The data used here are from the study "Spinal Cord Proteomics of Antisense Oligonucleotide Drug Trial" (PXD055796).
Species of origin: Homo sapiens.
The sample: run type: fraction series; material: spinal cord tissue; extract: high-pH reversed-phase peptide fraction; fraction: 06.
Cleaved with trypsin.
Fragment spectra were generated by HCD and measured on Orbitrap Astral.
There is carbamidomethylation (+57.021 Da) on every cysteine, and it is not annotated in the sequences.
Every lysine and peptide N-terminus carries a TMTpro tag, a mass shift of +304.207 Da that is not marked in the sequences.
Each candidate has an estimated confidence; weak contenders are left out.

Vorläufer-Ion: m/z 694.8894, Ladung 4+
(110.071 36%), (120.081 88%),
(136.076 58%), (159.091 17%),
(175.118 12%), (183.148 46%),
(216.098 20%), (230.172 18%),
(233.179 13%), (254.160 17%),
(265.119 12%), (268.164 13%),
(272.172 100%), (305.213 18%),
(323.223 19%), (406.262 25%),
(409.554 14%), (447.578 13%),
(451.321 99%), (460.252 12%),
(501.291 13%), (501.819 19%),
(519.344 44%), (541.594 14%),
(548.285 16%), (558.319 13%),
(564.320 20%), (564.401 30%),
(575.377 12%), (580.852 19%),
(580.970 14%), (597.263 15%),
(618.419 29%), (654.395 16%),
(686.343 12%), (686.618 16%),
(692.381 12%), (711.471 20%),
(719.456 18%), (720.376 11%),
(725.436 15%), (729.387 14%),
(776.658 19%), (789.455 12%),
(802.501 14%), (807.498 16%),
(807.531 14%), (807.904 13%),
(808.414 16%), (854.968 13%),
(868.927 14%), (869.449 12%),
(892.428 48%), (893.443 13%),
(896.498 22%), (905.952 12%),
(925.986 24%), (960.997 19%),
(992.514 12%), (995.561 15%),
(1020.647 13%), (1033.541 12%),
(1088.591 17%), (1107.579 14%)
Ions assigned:
451.32 y1 +K
564.40 y2 +I
711.47 y3 +F
1088.59 y6 +DDF
720.38 y12+++
406.26 b1 +T
519.34 b2 +I
618.42 b3 +V
719.46 b4 +T
1033.54 b12++
1107.58 b7-H2O
120.08 Imm-F
136.08 Imm-Y
305.21 tag ion
Ranked matches:
1. TIVTNEYMKDDFFIK 99%
Modifications: only the fixed ones
Formula: C110[13C]21H205N21[15N]6O35S
Calculated monoisotopic mass: 2775.5339 Da
Mass error: -1.9 ppm
Explained intensity: 34%
Cleavages seen: 8 of 14
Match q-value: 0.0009
Protein: Phosphatidylinositol transfer protein beta isoform (PITPNB, P48739)
Position in protein: 96-110
Organism: Homo sapiens
Order not shown by the fragments: N5-K9, D10-F12